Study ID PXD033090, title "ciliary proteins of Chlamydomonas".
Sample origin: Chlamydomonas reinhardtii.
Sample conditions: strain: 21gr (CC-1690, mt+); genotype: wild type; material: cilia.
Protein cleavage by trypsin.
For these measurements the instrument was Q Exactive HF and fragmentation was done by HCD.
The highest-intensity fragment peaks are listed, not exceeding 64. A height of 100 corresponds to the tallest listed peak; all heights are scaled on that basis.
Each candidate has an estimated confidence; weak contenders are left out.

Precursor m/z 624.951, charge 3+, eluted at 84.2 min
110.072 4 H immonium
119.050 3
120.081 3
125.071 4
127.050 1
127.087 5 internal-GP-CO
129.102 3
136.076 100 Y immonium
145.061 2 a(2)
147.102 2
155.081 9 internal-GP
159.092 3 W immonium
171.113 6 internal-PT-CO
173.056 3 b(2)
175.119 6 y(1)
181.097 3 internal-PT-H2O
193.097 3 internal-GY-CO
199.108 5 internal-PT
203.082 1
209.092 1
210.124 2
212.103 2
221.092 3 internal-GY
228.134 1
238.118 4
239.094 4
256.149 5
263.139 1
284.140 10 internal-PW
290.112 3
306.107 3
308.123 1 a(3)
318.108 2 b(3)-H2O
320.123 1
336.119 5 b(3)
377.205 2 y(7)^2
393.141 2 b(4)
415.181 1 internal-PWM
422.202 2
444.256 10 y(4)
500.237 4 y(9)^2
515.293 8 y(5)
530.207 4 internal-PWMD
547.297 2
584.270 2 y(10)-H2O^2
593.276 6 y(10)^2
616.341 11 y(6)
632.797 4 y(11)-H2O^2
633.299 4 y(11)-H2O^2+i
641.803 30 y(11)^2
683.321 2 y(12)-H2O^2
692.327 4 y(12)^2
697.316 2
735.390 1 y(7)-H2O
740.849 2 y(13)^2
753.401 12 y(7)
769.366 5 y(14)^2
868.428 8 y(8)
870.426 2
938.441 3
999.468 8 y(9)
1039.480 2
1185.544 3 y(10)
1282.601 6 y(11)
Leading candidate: DGYGPTPWMDHTAPTAR
Reliability: 99%
Molecular formula: C82H117N23O26S
Theoretical neutral mass: 1871.8261 Da
Cleavages seen: 13 of 16
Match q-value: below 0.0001
Protein match: Uncharacterized protein (CHLRE_01g015850v5, A8HPK6)
Location: 205-221
Stretches of unproven order: D1-G2, P14-A16